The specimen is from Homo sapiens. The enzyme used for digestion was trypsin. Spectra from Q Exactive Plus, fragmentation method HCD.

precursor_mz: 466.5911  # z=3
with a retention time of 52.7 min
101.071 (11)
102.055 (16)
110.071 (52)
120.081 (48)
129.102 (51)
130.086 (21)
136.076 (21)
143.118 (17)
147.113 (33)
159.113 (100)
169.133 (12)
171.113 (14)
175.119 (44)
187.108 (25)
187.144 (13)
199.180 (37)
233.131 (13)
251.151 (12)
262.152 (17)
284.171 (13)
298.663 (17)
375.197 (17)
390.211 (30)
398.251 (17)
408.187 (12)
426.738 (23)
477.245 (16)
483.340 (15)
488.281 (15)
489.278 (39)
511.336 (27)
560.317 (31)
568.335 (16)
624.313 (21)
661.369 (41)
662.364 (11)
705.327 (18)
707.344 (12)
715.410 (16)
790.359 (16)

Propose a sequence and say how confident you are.
PLHEFITAVQSR
Chance of being right: 99%

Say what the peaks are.
175.119 [y1 +R]; 262.152 [y2 +S]; 390.211 [y3 +Q]; 489.278 [y4 +V]; 560.317 [y5 +A]; 661.369 [y6 +T]; 477.245 [b4]; 624.313 [b5 +F]; 101.071 [imm. Q]; 102.055 [imm. E]; 110.071 [imm. H]; 120.081 [imm. F]

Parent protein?
Condensin-2 complex subunit G2 (NCAPG2, Q86XI2), residues 986 to 997.

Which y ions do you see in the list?
y1, y2, y3, y4, y5 and y6.

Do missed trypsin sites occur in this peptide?
None.

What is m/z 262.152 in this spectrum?
The ion at m/z 262.152 is y2, corresponding to the last 2 residues (SR), charge 1+.